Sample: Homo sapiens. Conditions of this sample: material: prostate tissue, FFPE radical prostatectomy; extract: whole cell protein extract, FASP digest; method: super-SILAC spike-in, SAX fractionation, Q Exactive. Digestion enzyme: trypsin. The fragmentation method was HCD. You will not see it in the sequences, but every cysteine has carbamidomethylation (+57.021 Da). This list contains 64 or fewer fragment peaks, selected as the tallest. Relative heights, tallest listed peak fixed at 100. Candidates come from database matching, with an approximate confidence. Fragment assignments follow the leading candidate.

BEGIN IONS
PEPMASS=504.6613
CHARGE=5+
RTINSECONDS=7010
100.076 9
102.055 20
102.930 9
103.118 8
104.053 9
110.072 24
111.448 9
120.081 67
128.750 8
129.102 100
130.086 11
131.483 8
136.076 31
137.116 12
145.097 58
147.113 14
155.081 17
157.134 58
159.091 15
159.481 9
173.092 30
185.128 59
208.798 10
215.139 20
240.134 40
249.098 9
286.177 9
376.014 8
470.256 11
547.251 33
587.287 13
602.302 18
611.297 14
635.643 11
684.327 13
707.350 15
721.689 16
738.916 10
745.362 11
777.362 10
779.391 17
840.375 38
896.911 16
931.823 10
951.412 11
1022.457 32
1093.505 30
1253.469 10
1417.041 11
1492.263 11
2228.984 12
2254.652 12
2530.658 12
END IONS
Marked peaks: 147.113 (y1 +K), 707.350 (y6), 951.412 (y8 +DE), 1022.457 (y9 +A), 1093.505 (y10 +A), 547.251 (y10^2), 611.297 (y11^2 +K), 840.375 (y15^2), 896.911 (y16^2 +L), 721.689 (y19^3 +LQ[Deamidated]K), 745.362 (y20^3 +A), 185.128 (b2 +LA), 286.177 (b3 +T), 129.102 (y1-H2O), 130.086 (y1-NH3), 602.302 (y5-H2O), 157.134 (a2), 102.055 (immonium E), 104.053 (immonium M)
Leading candidate: LATALQ[Deamidated]KLEEAEKAADESERGMK (confidence 0.60); LATALQKLEEAEKAADESERGMK at M+1 (confidence 0.40)
Observed mass: 2518.270 Da